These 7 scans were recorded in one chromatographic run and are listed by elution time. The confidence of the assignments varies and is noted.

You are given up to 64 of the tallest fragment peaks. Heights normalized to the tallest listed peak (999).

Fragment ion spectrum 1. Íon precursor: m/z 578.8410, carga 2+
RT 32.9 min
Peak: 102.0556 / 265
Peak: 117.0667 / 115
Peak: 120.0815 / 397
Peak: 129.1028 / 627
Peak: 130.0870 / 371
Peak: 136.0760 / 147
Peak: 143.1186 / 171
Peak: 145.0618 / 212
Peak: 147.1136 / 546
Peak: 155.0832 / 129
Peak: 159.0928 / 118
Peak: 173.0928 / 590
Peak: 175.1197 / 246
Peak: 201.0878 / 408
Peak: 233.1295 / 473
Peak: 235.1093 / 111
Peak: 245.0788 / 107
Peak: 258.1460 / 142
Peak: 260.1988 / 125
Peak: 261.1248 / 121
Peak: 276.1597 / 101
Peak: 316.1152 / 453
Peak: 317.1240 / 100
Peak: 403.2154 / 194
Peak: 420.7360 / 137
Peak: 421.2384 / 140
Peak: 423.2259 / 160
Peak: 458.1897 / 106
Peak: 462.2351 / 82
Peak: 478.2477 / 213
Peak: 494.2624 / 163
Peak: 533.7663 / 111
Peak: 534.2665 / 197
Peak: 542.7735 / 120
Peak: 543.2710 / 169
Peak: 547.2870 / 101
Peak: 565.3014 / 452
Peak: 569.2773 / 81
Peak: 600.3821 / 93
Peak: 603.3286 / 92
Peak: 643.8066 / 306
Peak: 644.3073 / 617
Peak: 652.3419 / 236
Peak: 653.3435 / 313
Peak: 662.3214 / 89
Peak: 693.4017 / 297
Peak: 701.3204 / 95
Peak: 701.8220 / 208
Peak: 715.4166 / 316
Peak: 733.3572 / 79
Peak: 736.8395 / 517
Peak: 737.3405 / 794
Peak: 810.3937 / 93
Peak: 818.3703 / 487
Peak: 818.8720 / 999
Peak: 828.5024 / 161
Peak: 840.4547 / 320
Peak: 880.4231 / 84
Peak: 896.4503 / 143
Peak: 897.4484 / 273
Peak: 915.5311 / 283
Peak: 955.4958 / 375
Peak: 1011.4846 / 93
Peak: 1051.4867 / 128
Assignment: AGLSLDALAVAR
ID confidence: 0.85
Annotated peaks:
175.12 → y1
600.38 → y6
715.42 → y7
828.50 → y8
915.53 → y9

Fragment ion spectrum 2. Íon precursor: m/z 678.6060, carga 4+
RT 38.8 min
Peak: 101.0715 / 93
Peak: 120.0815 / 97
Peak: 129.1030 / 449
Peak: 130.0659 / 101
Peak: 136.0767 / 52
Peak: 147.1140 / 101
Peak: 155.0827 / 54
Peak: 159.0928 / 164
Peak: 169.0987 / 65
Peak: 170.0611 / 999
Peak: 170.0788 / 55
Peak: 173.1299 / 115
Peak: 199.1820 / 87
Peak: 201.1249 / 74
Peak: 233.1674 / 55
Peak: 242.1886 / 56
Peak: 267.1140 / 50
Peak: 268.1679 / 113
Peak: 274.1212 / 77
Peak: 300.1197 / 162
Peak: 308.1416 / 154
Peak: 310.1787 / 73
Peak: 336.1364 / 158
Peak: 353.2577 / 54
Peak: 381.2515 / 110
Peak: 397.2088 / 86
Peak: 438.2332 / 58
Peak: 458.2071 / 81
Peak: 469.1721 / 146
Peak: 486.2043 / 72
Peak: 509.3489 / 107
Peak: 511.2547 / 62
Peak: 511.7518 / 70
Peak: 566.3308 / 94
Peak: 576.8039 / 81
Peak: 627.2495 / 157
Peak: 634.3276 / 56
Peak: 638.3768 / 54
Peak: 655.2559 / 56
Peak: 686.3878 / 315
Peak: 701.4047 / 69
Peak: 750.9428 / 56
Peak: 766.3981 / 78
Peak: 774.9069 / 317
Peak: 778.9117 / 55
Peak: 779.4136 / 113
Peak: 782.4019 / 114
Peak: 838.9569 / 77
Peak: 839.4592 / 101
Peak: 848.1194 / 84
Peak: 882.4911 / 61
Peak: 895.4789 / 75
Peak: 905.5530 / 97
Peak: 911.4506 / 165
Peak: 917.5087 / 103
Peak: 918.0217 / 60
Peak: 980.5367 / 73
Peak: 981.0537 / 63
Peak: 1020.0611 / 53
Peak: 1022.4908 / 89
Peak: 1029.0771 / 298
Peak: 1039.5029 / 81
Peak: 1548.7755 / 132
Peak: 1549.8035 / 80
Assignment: no confident match

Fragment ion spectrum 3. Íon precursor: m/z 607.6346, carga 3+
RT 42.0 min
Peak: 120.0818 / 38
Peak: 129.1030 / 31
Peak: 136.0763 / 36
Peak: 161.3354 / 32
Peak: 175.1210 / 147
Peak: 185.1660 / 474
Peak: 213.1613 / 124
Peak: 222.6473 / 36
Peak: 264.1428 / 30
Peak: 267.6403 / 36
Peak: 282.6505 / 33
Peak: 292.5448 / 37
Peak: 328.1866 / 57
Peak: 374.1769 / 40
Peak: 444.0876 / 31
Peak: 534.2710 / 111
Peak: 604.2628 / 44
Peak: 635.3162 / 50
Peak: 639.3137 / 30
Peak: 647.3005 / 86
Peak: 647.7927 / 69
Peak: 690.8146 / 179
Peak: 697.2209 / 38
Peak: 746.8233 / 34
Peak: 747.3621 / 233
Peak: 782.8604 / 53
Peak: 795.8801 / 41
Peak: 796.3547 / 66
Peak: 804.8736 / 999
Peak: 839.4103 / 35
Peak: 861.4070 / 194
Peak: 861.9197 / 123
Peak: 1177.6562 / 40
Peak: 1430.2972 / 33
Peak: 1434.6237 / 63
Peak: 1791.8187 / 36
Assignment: unassigned

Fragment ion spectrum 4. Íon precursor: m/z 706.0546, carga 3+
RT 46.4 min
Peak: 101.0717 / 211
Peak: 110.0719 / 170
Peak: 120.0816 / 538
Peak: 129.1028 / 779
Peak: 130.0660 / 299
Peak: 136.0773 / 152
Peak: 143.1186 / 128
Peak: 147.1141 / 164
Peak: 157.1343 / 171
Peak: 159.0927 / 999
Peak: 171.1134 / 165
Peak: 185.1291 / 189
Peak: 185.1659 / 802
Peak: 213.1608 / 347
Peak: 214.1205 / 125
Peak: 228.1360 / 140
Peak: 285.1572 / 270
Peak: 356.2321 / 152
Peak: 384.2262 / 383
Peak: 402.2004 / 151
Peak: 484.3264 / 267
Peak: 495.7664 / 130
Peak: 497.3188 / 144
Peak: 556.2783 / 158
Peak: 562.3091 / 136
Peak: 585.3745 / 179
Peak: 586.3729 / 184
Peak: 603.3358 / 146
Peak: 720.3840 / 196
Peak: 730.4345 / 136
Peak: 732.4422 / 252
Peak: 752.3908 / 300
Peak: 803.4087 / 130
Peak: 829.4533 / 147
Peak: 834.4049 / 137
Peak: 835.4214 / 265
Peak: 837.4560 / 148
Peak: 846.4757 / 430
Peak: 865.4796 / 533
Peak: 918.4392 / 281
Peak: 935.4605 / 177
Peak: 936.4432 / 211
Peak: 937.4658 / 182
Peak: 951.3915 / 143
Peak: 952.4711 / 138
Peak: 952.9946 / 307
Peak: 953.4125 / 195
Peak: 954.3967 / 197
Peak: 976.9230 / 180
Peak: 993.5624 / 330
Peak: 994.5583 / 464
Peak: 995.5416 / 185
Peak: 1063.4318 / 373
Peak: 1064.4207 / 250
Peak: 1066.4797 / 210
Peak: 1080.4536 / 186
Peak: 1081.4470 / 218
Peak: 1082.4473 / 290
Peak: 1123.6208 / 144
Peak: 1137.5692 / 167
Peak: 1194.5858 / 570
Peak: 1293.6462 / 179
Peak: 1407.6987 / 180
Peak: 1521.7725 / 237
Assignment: KAPDGSPVLWAFNFTPIVR picked at isotope +1
ID confidence: 0.90
Annotated peaks:
120.08 → imm. F
159.09 → imm. W
484.33 → y4
556.28 → b6
585.37 → y5
586.37 → y5 isotope
732.44 → y6
752.39 → b8
829.45 → y7-NH3
846.48 → y7
865.48 → b9
993.56 → y8
994.56 → y8 isotope

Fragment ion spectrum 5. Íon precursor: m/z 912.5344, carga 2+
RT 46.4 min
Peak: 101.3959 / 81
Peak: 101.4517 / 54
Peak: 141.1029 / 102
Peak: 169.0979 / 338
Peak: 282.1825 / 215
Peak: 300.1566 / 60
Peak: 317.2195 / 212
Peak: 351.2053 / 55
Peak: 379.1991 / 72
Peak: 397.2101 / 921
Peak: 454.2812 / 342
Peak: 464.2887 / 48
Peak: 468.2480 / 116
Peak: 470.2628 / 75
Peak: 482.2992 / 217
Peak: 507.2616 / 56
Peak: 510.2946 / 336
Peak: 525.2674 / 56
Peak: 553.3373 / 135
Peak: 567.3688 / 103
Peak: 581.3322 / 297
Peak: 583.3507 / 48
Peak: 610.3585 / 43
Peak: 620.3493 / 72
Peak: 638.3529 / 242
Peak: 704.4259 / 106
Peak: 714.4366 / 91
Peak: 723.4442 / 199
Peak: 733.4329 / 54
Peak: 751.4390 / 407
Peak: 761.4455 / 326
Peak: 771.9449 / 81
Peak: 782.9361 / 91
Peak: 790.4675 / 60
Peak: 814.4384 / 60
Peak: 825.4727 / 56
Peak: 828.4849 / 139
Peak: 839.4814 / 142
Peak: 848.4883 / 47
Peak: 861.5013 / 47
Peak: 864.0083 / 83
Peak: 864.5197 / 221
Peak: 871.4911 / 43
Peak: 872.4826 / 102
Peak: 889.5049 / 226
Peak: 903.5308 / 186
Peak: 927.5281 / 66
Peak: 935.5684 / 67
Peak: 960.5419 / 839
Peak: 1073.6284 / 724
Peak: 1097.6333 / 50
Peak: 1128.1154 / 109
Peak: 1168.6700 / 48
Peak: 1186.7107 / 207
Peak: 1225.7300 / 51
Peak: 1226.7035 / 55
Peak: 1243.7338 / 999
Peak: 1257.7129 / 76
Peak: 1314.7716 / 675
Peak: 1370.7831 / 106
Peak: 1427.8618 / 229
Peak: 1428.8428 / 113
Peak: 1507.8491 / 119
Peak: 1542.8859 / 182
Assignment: PALDLAGLIAQGHIHGLK
ID confidence: 0.99
Annotated peaks:
141.10 → a2
169.10 → b2
282.18 → b3
300.16 → int(ALD)
317.22 → y3
379.20 → b4-H2O
397.21 → b4
454.28 → y4
482.30 → a5
510.29 → b5
553.34 → a6
567.37 → y5
581.33 → b6
610.36 → a7
620.35 → b7-H2O
638.35 → b7
704.43 → y6
714.44 → y14 2+
723.44 → a8
733.43 → b8-H2O
751.44 → b8
761.45 → y7
771.94 → y15 2+
782.94 → b16 2+
828.48 → y16 2+
839.48 → b17 2+
864.01 → y17 2+
864.52 → b9
872.48 → y8-NH3
889.50 → y8
903.53 → prec-H2O 2+
935.57 → b10
960.54 → y9
1073.63 → y10
1186.71 → y11
1226.70 → y12-NH3
1243.73 → y12
1257.71 → b13
1314.77 → y13
1370.78 → b14
1427.86 → y14
1507.85 → b15
1542.89 → y15

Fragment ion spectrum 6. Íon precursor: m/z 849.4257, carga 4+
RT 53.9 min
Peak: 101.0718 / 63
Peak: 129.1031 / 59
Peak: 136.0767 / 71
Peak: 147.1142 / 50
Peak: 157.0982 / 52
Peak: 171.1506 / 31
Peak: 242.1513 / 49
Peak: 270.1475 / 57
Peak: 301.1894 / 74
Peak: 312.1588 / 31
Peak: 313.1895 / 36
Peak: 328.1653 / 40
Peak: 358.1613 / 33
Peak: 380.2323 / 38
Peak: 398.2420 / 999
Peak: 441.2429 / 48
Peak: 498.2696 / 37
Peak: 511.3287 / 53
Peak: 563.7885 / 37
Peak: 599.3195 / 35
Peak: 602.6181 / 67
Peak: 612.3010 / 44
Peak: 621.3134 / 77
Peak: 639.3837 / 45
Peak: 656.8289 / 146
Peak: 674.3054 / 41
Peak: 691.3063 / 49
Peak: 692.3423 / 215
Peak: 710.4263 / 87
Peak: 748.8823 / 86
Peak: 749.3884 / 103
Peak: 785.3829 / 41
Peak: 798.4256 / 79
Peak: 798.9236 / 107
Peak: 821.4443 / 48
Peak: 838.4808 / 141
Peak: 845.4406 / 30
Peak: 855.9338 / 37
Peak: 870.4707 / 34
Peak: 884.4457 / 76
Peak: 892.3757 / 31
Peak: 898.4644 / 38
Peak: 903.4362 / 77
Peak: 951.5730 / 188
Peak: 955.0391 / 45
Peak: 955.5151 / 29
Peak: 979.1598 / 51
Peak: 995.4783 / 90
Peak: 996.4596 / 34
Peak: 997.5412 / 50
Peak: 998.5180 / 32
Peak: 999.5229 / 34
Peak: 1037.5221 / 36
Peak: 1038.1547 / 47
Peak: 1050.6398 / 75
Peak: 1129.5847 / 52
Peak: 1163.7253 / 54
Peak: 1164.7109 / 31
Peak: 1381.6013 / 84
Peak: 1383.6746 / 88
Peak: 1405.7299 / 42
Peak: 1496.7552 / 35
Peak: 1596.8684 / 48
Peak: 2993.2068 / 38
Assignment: GVQPLLDAVVDYLPSPVDIPAMVGHDPDDAEK with a sodium ion in place of a proton (+21.982 Da); the site is not settled
ID confidence: 0.40
Annotated peaks:
101.07 → imm. Q
129.10 → a2
136.08 → imm. Y
147.11 → y1
157.10 → b2
602.62 → y17 3+
674.31 → y6
691.31 → y13 2+
798.43 → b8-H2O
898.46 → b9-NH3
903.44 → y17 2+
995.48 → y19 2+
997.54 → b10-NH3
1037.52 → y29 3+
1129.58 → b11
1381.60 → y13
1405.73 → b13

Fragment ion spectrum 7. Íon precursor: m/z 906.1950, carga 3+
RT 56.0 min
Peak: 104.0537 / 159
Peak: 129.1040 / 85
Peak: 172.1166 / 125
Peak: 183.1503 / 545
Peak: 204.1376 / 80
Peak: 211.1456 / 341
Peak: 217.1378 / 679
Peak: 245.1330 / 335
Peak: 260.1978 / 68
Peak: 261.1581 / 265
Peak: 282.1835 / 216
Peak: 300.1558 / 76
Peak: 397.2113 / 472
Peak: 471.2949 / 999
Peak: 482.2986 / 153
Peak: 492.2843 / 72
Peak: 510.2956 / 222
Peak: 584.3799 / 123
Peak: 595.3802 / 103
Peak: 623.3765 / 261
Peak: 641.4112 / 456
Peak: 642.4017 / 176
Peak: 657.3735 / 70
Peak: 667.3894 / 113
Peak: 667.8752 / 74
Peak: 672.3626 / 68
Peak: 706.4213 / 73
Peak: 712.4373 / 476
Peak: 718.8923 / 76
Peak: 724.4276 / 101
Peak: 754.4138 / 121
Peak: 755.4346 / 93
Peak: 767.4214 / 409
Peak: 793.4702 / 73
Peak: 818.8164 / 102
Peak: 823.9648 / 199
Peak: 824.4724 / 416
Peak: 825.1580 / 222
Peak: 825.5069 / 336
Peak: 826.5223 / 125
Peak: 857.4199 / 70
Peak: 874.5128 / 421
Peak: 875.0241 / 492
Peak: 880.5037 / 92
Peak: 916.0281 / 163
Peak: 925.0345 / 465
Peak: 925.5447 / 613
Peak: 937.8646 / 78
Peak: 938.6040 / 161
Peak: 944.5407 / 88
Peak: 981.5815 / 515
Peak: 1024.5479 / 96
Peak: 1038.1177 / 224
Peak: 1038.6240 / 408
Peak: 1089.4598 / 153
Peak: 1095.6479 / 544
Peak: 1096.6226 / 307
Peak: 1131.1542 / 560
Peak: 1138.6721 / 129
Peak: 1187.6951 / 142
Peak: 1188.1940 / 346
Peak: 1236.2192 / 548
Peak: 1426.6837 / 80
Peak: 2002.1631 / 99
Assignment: MLPLADLLTPNRLEAELLAGLPIGGK picked at isotope +1
ID confidence: 0.99
Annotated peaks:
104.05 → imm. M
129.10 → y1-H2O
183.15 → int(LP-CO)
204.14 → y2
211.15 → int(LP)
217.14 → a2
245.13 → b2
261.16 → y3
282.18 → int(PLA)
300.16 → int(LAD)
397.21 → int(PLAD)
471.29 → y5
510.30 → int(PLADL)
584.38 → y6
623.38 → int(PLADLL)
712.44 → y8
754.41 → b7
874.51 → y17 2+
916.03 → y18-H2O 2+
925.03 → y18 2+
938.60 → y10
981.58 → y19 2+
1038.12 → y20 2+
1038.62 → y20 2+ isotope
1095.65 → y21 2+
1131.15 → y22 2+
1187.70 → y23 2+
1188.19 → y23 2+ isotope
1236.22 → y24 2+

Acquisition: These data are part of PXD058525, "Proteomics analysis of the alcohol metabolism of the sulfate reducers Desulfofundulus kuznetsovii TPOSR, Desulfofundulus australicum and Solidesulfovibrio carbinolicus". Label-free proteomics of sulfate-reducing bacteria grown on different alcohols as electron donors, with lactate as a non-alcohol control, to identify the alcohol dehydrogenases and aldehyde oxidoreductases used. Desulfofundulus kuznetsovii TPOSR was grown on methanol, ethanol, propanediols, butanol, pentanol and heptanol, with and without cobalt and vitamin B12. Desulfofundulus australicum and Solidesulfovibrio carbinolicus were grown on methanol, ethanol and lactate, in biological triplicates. Mid-exponential cells pelleted, sonicated, reduced (DTT), urea-denatured, acrylamide-alkylated, protein aggregation capture on magnetic beads, on-bead trypsin digestion, C8 cleanup; label-free nLC-MS/MS on Orbitrap Exploris 480. The sample: material: cells; genotype: wild type; treatment: electron donor: methanol; dose: 20 mM; medium: sulfate basal medium with cobalt and vitamin B12; time: mid-exponential phase. The sample was digested using trypsin. Measured on Orbitrap Exploris 480 (HCD).